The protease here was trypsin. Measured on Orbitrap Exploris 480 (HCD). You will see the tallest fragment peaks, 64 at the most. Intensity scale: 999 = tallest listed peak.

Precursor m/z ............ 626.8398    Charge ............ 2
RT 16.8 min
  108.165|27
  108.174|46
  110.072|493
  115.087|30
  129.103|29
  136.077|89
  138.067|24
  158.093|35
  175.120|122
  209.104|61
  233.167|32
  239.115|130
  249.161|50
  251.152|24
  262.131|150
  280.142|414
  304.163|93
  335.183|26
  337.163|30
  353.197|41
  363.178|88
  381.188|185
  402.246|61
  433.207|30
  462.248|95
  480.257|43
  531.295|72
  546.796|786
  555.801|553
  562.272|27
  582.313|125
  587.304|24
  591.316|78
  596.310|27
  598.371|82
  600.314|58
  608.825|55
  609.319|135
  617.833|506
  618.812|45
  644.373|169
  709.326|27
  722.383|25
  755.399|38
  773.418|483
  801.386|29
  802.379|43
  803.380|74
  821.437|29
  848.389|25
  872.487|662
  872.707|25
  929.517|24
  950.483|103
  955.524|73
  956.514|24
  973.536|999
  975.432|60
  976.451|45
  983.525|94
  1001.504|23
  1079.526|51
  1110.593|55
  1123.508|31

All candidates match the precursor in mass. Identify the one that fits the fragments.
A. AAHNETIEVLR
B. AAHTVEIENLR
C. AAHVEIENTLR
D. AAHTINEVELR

AAHTVEIENLR, choice B. Count the b and y ions that match: 6 for A, 14 for B, 6 for C and 8 for D.

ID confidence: firm
Ion assignments: y8+ (973.536) | y9-H2O++ (546.796) | y7+ (872.487) | y9++ (555.801) | precursor-H2O++ (617.833) | immonium H (110.072) | y6+ (773.418) | b3+ (280.142) | b4+ (381.188) | y5+ (644.373) | b3-H2O+ (262.131) | internal-HT (239.115) | y10-H2O++ (582.313) | y1+ (175.120) | b5-H2O+ (462.248) | b4-H2O+ (363.178) | y10++ (591.316) | y8-H2O+ (955.524) | y4+ (531.295) | internal-AH (209.104) | y3+ (402.246) | y9+ (1110.593) | b5+ (480.257) | a4+ (353.197) | y6-H2O+ (755.399) | y1-NH3+ (158.093) | a2+ (115.087) | b7+ (722.383) | y8-NH3+ (956.514)